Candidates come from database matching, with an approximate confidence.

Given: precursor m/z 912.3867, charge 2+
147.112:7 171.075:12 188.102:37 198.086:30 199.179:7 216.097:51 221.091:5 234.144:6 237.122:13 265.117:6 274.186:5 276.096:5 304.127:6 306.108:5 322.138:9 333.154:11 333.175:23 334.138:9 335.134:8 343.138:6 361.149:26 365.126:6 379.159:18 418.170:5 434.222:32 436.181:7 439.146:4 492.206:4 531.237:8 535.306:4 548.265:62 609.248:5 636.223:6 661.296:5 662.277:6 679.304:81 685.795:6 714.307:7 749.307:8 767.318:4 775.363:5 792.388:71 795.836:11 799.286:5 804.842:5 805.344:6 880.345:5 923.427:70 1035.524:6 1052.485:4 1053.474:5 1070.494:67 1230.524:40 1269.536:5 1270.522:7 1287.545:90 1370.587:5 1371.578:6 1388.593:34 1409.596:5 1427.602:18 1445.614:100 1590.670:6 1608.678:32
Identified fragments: y1 +K (147.112), y3 +GE (333.175), y4 +T (434.222), y5 +N (548.265), y6 +M (679.304), y7 +L (792.388), y8 +M (923.427), y9 +F (1070.494), y10 +C[Carbamidomethyl] (1230.524), y11 +G (1287.545), y12 +T (1388.593), y13 +G (1445.614), y14 +Y (1608.678), y14++ (804.842), b2 +NT (216.097), b3 +Y (379.159), b4 +G (436.181), y5-NH3 (531.237), y6-H2O (661.296), y6-NH3 (662.277), y7-NH3 (775.363), y9-H2O (1052.485), y9-NH3 (1053.474), y11-H2O (1269.536), y11-NH3 (1270.522), y12-H2O (1370.587), y12-NH3 (1371.578), y12-H2O++ (685.795), y13-H2O (1427.602), y13-H2O++ (714.307), y14-H2O (1590.670), y14-H2O++ (795.836), b2-H2O (198.086), b3-H2O (361.149), b4-H2O (418.170), a2 (188.102), int. YG (221.091), int. TY-CO (237.122), int. TY (265.117), int. TYG-H2O (304.127), int. TYG (322.138), int. GC[Carbamidomethyl]F (365.126), int. C[Carbamidomethyl]FM (439.146), y14++ 13C (805.344)
Interpretation: NTYGTGC[Carbamidomethyl]FMLMNTGEK
Match confidence: 99%
Share of listed intensity explained: 89%; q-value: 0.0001; Measured neutral mass: 1822.759 Da; Residues the ladder does not order: N1-T2, G14-E15

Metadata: Digestion was done with trypsin. Mass spectrometer: Orbitrap Fusion Lumos. Fragmentation method: HCD.